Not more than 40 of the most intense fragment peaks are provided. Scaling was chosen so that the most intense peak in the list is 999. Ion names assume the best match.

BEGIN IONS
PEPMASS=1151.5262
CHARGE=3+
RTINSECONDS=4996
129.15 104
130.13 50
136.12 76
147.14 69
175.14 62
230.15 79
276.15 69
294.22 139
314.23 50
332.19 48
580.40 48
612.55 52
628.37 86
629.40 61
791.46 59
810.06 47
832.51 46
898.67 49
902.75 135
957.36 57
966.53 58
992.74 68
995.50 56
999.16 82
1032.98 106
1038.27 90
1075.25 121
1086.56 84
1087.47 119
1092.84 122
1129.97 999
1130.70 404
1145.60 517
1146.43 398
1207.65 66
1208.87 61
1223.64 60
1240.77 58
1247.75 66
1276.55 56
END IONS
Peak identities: nothing assigned
Best hit: no confident match
Precursor neutral mass: 3451.557 Da

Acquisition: Sample species: Mus musculus. Digestion of the proteins employed trypsin. The peptide ions were fragmented by HCD; the mass spectrometer was Orbitrap Fusion. The fragment scans are low resolution (about ±0.5 m/z).